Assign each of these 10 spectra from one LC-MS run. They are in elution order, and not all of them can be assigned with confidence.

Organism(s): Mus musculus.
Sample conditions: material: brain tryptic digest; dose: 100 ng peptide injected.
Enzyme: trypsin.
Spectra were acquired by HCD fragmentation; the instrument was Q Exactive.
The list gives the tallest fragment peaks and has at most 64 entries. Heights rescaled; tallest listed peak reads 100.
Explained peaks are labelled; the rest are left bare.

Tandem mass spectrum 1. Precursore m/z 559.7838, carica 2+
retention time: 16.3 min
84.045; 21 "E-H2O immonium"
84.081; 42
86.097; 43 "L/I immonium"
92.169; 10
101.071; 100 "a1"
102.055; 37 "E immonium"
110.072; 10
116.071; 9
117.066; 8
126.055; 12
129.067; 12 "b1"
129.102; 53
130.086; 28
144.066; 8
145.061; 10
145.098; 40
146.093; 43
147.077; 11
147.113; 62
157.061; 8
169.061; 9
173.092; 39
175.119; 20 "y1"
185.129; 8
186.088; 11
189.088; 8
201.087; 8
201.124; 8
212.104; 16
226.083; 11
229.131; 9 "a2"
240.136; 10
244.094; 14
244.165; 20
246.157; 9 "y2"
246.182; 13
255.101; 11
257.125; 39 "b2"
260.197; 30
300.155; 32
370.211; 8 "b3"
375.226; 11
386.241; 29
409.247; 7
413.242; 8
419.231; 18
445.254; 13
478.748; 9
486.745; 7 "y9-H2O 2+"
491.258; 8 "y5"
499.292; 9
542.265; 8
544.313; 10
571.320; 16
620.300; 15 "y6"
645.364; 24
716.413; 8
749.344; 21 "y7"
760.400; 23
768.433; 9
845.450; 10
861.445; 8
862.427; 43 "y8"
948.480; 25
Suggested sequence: [Carbamidomethyl]-AQLEEASSAR, probability 0.85
PTMs: carbamidomethylation on the N-terminus; Elemental formula: C44H75N15O19; Source protein: Alpha-internexin (Ina, P46660); Position in protein: 152-161; Species: Mus musculus

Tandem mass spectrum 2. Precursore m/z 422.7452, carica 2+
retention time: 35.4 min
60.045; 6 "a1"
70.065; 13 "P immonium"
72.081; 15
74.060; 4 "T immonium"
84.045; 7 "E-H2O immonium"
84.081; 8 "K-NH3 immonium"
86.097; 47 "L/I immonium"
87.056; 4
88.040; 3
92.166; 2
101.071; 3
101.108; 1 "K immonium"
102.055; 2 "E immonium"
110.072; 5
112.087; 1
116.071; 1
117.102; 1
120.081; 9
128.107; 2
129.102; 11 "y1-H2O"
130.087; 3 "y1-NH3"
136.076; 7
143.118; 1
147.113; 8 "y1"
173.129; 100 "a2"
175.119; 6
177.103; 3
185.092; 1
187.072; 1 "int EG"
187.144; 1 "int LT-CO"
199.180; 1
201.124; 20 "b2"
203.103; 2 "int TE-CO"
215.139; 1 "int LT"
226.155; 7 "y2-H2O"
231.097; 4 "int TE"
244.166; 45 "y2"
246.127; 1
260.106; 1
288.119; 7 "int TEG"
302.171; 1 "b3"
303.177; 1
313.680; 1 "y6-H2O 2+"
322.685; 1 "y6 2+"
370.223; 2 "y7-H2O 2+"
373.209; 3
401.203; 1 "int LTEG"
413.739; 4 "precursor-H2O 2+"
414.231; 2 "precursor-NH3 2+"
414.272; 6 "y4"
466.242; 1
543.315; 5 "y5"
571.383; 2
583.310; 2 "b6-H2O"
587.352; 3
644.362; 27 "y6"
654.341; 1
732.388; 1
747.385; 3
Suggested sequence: SLTEGLPK, probability 0.98
PTMs: none; Elemental formula: C37H65N9O13; Source protein: Neurofilament heavy polypeptide (Nefh, P19246); Position in protein: 419-426; Species: Mus musculus; Cleavage: one end was not made by the enzyme

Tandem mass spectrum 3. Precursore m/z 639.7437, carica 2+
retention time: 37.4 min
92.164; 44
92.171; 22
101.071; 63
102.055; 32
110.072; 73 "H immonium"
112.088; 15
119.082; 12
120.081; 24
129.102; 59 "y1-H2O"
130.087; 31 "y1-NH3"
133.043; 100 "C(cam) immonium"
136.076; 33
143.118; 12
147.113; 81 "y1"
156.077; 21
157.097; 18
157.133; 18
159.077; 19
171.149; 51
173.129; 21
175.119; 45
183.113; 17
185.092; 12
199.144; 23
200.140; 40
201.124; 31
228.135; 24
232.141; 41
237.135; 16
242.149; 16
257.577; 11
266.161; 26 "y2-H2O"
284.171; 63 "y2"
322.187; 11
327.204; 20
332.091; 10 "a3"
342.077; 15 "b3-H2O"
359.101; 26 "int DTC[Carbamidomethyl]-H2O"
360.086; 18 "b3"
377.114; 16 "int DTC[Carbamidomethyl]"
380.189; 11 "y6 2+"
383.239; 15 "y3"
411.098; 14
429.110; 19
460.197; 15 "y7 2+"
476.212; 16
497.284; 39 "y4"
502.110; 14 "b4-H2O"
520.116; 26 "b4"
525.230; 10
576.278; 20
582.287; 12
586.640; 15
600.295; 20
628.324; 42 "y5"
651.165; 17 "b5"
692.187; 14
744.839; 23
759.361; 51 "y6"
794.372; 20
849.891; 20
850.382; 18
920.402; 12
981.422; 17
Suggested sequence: C[Pyro-carbamidomethyl]DTC[Carbamidomethyl]MMNVHK, probability 0.70

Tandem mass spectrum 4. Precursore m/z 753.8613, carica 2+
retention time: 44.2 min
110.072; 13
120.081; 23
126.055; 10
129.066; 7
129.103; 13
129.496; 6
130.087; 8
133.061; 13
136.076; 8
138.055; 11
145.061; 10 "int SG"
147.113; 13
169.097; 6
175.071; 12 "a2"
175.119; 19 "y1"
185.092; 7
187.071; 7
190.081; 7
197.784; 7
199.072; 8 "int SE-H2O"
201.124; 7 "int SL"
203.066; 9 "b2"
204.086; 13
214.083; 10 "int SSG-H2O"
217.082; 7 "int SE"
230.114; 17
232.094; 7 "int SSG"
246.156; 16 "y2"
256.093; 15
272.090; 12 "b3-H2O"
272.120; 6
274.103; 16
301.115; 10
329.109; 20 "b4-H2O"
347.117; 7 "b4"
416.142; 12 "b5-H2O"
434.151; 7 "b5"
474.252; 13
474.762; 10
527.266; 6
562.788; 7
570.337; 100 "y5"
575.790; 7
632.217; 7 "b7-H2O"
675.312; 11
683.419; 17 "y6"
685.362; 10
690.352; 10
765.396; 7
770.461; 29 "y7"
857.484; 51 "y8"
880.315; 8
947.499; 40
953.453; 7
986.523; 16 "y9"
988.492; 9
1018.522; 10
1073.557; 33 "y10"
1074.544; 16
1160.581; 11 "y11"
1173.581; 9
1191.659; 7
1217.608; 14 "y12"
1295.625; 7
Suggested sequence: N[Deamidated]SSGSSESSLPNLAR, probability 0.99
PTMs: deamidation on N1; Elemental formula: C59H99N19O27; Source protein: AP2-associated protein kinase 1 (Aak1, Q3UHJ0); Position in protein: 934-948; Species: Mus musculus

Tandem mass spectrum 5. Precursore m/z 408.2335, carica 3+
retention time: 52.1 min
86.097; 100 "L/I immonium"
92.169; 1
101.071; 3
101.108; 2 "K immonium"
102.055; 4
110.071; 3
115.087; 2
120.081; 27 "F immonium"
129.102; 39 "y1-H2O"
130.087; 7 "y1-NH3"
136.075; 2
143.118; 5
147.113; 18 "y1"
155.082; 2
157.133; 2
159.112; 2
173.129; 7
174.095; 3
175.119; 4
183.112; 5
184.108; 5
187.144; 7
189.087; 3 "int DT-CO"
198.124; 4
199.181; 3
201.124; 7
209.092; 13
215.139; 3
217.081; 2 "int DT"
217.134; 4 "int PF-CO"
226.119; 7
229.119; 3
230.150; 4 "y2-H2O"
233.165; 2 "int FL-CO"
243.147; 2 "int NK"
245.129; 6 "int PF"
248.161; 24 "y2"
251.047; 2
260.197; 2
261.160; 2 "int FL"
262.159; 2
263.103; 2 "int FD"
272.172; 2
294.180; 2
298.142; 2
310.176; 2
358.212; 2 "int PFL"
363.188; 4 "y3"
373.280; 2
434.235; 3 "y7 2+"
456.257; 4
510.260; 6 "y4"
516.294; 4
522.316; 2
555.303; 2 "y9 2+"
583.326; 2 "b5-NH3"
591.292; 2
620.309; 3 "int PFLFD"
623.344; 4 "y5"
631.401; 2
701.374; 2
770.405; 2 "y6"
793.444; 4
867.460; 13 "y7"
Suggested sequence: LNKPFLFDTK, probability 0.99
PTMs: none; Elemental formula: C59H91N13O15; Source protein: Calnexin (Canx, P35564); Position in protein: 136-145; Species: Mus musculus

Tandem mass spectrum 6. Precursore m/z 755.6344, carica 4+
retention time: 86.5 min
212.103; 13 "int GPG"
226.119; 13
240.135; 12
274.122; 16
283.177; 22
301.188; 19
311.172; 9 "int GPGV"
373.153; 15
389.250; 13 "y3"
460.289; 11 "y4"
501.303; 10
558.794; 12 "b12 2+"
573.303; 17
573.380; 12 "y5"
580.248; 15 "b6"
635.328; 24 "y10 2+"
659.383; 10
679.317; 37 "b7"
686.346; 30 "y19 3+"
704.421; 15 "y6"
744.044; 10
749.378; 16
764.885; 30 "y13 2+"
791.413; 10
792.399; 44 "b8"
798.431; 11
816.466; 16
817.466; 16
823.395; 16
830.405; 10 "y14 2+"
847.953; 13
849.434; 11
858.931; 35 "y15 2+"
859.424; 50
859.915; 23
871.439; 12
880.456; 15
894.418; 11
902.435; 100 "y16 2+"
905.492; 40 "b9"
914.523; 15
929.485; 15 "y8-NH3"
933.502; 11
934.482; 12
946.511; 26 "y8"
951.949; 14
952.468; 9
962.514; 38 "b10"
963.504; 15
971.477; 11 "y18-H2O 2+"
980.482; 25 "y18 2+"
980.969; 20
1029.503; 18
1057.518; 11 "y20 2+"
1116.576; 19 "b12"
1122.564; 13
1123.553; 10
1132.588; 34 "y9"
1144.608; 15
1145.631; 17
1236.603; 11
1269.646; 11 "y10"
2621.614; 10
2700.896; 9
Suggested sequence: GDNVGHVIIGPGVSGMGTTHWNQMLATLR as its M+1 isotope, probability 0.99
PTMs: none; Elemental formula: C130H208N40O39S2; Source protein: Synaptotagmin-12 (Syt12, Q920N7); Position in protein: 381-409; Species: Mus musculus

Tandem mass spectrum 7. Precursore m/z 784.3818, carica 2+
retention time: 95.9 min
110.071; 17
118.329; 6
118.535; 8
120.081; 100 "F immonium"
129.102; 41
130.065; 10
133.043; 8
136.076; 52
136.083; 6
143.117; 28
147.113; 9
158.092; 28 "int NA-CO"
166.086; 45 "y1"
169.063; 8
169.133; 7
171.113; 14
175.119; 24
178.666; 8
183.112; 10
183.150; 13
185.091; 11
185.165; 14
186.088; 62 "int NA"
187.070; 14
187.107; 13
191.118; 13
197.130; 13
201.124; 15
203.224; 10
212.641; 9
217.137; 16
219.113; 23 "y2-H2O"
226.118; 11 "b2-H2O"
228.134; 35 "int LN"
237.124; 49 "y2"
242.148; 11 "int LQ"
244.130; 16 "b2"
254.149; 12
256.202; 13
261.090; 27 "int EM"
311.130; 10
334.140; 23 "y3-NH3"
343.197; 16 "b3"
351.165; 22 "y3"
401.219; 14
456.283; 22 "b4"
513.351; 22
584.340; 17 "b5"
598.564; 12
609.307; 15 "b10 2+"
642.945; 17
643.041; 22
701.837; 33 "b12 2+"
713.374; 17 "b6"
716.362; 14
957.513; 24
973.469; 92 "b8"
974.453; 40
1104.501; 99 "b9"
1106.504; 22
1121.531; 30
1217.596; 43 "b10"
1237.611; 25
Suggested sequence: KDVLQEMEMLNAF, probability 0.99
PTMs: none; Elemental formula: C68H110N16O22S2; Source protein: Vesicle-fusing ATPase (Nsf, P46460); Position in protein: 649-661; Species: Mus musculus; Cleavage: one end was not made by the enzyme

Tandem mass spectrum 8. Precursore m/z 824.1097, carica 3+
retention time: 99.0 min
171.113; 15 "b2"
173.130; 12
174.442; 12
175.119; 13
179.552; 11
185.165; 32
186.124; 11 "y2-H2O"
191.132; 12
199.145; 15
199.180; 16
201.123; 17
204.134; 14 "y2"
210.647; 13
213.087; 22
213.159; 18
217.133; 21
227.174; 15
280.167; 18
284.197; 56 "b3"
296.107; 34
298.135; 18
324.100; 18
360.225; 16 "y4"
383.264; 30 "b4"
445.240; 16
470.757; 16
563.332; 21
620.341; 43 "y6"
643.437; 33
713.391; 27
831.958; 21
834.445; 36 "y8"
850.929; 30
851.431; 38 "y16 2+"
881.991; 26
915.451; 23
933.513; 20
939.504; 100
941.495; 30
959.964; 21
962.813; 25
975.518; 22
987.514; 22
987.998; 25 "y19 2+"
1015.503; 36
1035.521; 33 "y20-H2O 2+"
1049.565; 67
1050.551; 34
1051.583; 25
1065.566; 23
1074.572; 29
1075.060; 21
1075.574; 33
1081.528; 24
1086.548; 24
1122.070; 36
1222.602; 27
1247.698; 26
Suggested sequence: GLIVIVSSPGGLQHMFN[Deamidated]VPYGVGK, probability 0.85
PTMs: deamidation on N17; Elemental formula: C114H180N28O31S; Source protein: Dehydrogenase/reductase SDR family member 1 (Dhrs1, Q99L04); Position in protein: 144-167; Species: Mus musculus

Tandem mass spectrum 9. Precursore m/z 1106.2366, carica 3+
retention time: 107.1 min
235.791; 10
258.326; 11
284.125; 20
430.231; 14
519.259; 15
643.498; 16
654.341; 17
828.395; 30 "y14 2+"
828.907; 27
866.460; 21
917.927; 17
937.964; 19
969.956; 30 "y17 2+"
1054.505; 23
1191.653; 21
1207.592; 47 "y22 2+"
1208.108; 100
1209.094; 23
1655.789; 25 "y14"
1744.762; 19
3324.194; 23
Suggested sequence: GGAGGLGIM[Oxidation]GLPPLPAPGEPC[Carbamidomethyl]PLAQEEVIETNR as its M+3 isotope, probability 0.60

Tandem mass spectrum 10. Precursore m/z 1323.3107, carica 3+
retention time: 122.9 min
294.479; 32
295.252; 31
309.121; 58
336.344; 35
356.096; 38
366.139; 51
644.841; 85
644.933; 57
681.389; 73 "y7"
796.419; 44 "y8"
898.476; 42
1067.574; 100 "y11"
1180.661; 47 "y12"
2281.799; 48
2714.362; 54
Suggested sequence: SSSQAEAPPGSDSTNNALSLLDEELLC[Carbamidomethyl]LGLTDPAPTAPK as its M+1 isotope, probability 0.25; else SSSQAEAPPGSDSTNN[Deamidated]ALSLLDEELLC[Carbamidomethyl]LGLTDPAPTAPK, probability 0.15; else SSSQAEAPPGSDSTN[Deamidated]NALSLLDEELLC[Carbamidomethyl]LGLTDPAPTAPK, probability 0.15
The extra dalton could be deamidation or an isotope peak.